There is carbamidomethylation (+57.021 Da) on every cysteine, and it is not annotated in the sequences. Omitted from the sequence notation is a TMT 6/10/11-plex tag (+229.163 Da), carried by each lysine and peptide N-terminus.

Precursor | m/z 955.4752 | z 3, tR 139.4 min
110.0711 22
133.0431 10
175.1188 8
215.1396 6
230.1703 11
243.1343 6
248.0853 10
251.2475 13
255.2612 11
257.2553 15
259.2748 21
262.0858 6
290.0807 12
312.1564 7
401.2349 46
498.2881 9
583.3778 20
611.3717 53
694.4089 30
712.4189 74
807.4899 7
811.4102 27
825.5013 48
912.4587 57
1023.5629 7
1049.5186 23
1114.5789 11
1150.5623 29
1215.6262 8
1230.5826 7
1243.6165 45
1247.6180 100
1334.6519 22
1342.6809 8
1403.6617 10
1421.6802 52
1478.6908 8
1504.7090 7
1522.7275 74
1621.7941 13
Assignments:
imm H: 110.0711
imm C(cam): 133.0431
y1: 175.1188
int IT: 215.1396
intact tag: 230.1703
int LE: 243.1343
int EC-28: 262.0858
int EC: 290.0807
b2: 401.2349
b3: 498.2881
a4: 583.3778
b4: 611.3717
b5-18: 694.4089
b5: 712.4189
b6-18: 807.4899
y6: 811.4102
b6: 825.5013
y7: 912.4587
y8: 1049.5186
b8: 1114.5789
y9: 1150.5623
a9: 1215.6262
y10-17: 1230.5826
b9: 1243.6165
y10: 1247.6180
y11: 1334.6519
b10: 1342.6809
y12-18: 1403.6617
y12: 1421.6802
y13-18: 1504.7090
y13: 1522.7275
y14: 1621.7941
Best candidate: GNPITLECEVTSSPTHTSVYWTR
Est. probability: 0.99
Mods: only the fixed ones; Calculated mass: 2863.4013 Da; Matched intensity: 90%; Bond coverage: 16 of 22; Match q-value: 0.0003; Protein: Hemicentin (MGAL_10B039176, A0A8B6HCL2); Organism: Mytilus galloprovincialis; Neutral mass: 2863.404 Da; Stretches of unproven order: G1-N2, E7-C8, S18-T22

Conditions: The biological material was derived from Mytilus galloprovincialis. Mediterranean mussels were exposed for 7 and 28 days to seawater (control), an acetone solvent control, or 10 µg/L of the flame retardant TDCPP, and their gill proteomes were compared. Gill protein pools from the six treatments were labelled with TMT 6-plex, with one pool per treatment in each of three multiplexed experiments. Each experiment was split into eight high-pH reversed-phase fractions. The sample: run type: fraction series; material: gills; mixed conditions: control, solvent control (acetone) and TDCPP 10 µg/L at 7 and 28 days; extract: high pH reversed-phase peptide fraction; fraction: fraction 6. enzyme=trypsin. The spectra were recorded on LTQ Orbitrap Elite.